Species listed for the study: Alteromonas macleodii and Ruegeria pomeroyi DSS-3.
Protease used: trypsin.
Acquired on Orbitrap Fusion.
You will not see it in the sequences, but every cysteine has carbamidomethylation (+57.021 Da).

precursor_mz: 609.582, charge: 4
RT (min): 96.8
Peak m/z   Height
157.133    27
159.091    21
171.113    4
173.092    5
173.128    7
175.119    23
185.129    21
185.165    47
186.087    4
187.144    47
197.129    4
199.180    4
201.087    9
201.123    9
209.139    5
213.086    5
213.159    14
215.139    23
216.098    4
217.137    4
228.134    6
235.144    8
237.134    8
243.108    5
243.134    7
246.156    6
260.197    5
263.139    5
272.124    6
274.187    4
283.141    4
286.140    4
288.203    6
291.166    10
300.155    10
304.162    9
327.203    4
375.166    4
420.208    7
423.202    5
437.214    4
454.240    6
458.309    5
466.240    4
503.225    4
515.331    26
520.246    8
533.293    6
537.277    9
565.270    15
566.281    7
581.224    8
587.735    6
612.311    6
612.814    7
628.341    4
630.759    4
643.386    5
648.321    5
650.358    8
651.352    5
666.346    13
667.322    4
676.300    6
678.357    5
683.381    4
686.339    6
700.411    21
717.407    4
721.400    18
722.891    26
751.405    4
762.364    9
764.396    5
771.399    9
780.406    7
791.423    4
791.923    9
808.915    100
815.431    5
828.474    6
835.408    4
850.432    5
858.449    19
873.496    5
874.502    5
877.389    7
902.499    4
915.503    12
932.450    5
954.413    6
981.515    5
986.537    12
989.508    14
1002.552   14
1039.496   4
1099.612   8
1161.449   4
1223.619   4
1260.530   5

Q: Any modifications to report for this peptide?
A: The answer is no.

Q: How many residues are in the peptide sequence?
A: Residues: 24.

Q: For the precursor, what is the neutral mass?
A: 2434.299 Da. Working: subtract the proton mass 1.00728 from the m/z, then multiply by 4.

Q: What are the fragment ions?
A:
175.12	y(1)
288.20	y(2)
458.31	y(4)
515.33	y(5)
643.39	y(6)
700.41	y(7)
828.47	y(8)
915.50	y(9)
986.54	y(10)
185.13	b(2)
650.36	b(7)
721.40	b(8)
981.52	b(10)
1223.62	b(12)
612.31	b(12)++
989.51	b(20)++
683.38	y(7)-NH3
1002.55	y(19)-H2O++
157.13	a(2)
228.13	int(GGL)
243.11	int(GQG)
375.17	int(PYN)
503.23	int(PYNQ)
612.81	b(12)++ isotope

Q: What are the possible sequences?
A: ALASAHVAPYNQILASQGQGGLLR
ID confidence: high

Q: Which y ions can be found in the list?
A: y1, y2, y4, y5, y6, y7, y8, y9 and y10.

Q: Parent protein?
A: Peptidoglycan binding-like domain-containing protein (SPO2746, Q5LPV3, Ruegeria pomeroyi), residues 133 to 156.

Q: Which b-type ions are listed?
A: b2, b7, b8, b10, b12 and b20.

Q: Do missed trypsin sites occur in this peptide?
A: Zero.